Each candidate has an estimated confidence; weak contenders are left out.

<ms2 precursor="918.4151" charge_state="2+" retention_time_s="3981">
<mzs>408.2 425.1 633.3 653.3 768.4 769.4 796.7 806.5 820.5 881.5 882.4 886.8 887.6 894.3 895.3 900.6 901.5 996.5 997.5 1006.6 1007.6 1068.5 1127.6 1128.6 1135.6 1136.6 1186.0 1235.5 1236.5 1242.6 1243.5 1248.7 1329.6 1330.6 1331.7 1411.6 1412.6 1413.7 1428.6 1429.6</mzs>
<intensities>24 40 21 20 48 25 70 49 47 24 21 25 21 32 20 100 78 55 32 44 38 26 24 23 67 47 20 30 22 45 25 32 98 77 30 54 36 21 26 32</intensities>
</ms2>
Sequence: MIYVSDMDIDEVSYR, 99%
PTMs: none
Formula: C79H122N18O28S2
Monoisotopic mass: 1834.8117 Da
Error: +2.1 ppm
Matched intensity: 48%
Precursor neutral mass: 1834.816 Da
Order taken from the database: M1-I2, E11-V12, S13-R15
Matched peaks: 425.1 y3; 653.3 y5; 768.4 y6; 881.5 y7; 996.5 y8; 1127.6 y9; 1242.6 y10; 1329.6 y11; 1428.6 y12; 796.7 y13++; 408.2 b3; 1068.5 b9; 1411.6 b12; 769.4 y6 13C; 997.5 y8 13C; 1243.5 y10 13C; 1330.6 y11 13C; 1412.6 b12 13C

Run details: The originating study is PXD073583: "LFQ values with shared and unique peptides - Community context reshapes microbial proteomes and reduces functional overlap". Sample conditions: medium: YCFA medium. Peptides were generated by digestion with trypsin. MS/MS fragmentation: CID. Fragment masses are of low resolution, good to about 0.5 m/z.